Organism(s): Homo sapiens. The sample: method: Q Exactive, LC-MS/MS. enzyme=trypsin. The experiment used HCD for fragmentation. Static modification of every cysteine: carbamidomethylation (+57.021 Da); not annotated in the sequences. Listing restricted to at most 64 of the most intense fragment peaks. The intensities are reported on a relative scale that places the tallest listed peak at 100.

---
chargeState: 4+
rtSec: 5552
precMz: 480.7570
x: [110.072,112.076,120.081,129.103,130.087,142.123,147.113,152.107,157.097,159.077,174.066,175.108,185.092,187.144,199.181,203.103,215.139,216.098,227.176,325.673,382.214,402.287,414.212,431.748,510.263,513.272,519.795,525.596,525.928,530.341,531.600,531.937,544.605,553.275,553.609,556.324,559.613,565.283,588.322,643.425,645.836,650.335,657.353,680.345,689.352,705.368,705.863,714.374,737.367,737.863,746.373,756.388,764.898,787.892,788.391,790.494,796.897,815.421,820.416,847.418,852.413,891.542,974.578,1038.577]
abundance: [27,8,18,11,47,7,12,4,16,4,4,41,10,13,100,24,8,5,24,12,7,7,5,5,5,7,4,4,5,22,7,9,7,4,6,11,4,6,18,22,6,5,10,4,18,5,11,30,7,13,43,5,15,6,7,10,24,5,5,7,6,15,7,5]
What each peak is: 147.113 = y1 +K | 402.287 = y3 +RV | 530.341 = y4 +Q | 643.425 = y5 +L | 790.494 = y6 +F | 891.542 = y7 +T | 1038.577 = y8 +M(ox) | 519.795 = y8++ | 588.322 = y9++ +H | 645.836 = y10++ +D | 689.352 = y11++ +S | 746.373 = y12++ +N | 796.897 = y13++ +T | 531.600 = y13+++ | 847.418 = y14++ +T | 565.283 = y14+++ | 227.176 = b2 +LL | 129.103 = y1-H2O | 130.087 = y1-NH3 | 974.578 = y8-CH4SO | 556.324 = y9-CH4SO++ | 657.353 = y11-CH4SO++ | 680.345 = y11-H2O++ | 714.374 = y12-CH4SO++ | 737.367 = y12-H2O++ | 737.863 = y12-NH3++ | 764.898 = y13-CH4SO++ | 787.892 = y13-H2O++ | 788.391 = y13-NH3++ | 815.421 = y14-CH4SO++ | 199.181 = a2 | 175.108 = int(TT-CO) | 185.092 = int(TT-H2O) | 187.144 = int(LT-CO) | 203.103 = int(TT) | 215.139 = int(LT) | 216.098 = int(TN) | 110.072 = imm. H | 120.081 = imm. F | 531.937 = y13+++ 13C
Possible peptides:
1. LLTTNSDHM(ox)TFLQRVK [almost certain, 99%]
Monoisotopic mass: 1918.9935 Da | Precursor error: +2.8 ppm | Intensity explained: 82% | Bond coverage: 13 of 15 | Stretches of unproven order: R14-V15